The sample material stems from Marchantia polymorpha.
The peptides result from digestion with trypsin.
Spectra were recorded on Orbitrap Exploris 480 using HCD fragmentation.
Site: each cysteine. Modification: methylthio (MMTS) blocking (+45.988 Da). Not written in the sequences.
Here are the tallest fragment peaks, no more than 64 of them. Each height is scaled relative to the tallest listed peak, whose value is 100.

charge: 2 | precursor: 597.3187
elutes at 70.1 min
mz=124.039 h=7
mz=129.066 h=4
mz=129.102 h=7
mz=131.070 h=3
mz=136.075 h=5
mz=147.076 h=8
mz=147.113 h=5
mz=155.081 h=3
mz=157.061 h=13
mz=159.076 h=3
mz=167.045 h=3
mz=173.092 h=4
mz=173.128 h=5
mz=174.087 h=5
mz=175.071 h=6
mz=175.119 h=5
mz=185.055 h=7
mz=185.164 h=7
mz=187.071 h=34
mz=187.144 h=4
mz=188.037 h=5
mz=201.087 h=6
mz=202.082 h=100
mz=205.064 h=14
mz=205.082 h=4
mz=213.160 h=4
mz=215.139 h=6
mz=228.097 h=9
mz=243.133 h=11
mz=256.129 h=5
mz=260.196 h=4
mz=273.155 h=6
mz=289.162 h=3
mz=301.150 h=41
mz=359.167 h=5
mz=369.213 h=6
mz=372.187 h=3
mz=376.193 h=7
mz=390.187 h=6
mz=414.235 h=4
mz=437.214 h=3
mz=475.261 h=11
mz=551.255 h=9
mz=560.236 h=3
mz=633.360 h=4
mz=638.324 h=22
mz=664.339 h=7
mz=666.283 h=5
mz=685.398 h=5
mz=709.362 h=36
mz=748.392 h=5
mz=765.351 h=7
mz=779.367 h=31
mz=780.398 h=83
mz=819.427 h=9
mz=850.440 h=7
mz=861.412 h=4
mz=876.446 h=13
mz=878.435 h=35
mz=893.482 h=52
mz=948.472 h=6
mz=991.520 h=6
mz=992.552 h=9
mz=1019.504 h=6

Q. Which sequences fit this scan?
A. SNVIAAYVSGGR - confident

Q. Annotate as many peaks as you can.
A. Imm-Y = 136.075, a2 = 174.087, y1 = 175.119, b2-NH3 = 185.055, internal-VI-CO = 185.164, b2 = 202.082, internal-VI = 213.160, a3 = 273.155, y3 = 289.162, b3 = 301.150, y4-NH3 = 359.167, y4 = 376.193, b4 = 414.235, y5 = 475.261, y6 = 638.324, y7 = 709.362, y8 = 780.398, y9 = 893.482, y10 = 992.552

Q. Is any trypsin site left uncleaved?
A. No missed sites.

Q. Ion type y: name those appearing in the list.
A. y1, y3, y4, y5, y6, y7, y8, y9 and y10.

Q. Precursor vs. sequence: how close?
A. theoretical_mz=597.3173; error=+2.4 ppm.